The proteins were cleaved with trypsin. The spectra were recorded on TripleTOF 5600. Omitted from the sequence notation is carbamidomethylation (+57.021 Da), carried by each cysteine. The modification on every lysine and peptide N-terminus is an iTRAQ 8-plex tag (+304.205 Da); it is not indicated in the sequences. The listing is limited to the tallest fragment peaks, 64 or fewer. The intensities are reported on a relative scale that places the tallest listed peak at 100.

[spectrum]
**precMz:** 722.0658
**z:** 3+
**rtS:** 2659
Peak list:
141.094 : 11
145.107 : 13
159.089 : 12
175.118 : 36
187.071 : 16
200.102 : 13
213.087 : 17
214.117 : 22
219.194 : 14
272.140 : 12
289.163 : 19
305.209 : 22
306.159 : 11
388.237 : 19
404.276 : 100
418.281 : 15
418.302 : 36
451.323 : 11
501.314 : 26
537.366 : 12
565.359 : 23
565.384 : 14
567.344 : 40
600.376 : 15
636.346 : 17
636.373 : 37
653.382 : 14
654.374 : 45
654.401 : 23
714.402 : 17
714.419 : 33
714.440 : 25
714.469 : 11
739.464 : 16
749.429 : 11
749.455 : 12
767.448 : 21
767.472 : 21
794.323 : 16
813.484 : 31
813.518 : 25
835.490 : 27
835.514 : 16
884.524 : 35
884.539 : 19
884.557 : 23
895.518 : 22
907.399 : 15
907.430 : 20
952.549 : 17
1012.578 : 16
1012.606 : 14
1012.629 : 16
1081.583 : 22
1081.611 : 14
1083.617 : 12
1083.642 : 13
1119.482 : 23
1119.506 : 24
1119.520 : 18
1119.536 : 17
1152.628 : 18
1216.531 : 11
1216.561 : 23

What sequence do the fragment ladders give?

The precursor has m/z 722.0658 and charge 3+, which gives a neutral mass of 2163.176 Da.

y series, C-terminal residue first, counted from water plus a proton (19.018):
y1 175.118: +156.100 = R
y2 289.163: +114.045 = N
y3 388.237: +99.074 = V
y4 501.314: +113.077 = L/I
y5 600.376: +99.062 = V
y6 714.419: +114.043 = N
y7 813.484: +99.065 = V
y8 884.524: +71.040 = A
y9 1012.578: +128.054 = Q
y10 1083.617: +71.039 = A
What is left from the last y ion to MH+: 1080.57 = an unassigned stretch

In the b series, reading runs from the N-terminus and begins at a proton (1.007):
b1 404.276: +403.269 = V with the terminal +304.21
b2 567.344: +163.068 = Y
b3 654.374: +87.030 = S
b4 767.472: +113.098 = L/I
b5 895.518: +128.046 = Q
b6 952.549: +57.031 = G
b7 1081.583: +129.034 = E
b8 1152.628: +71.045 = A

VYSLQGEAQAVNVLVNR, calculated mass 2163.195 Da, is the peptide that was matched. Telling L from I takes more than these masses.

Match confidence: 0.99
Peak assignments:
y1: 175.118
y2: 289.163
y3: 388.237
y4: 501.314
y5: 600.376
y6: 714.419
y7: 813.484
y8: 884.524
y9: 1012.578
y10: 1083.617
b1: 404.276
b2: 567.344
b3: 654.374
b4: 767.472
b5: 895.518
b6: 952.549
b7: 1081.583
b8: 1152.628
y2-NH3: 272.140
b3-H2O: 636.373
b4-H2O: 749.455
a4: 739.464
GE internal: 187.071
AQ internal: 200.102
VN internal: 214.117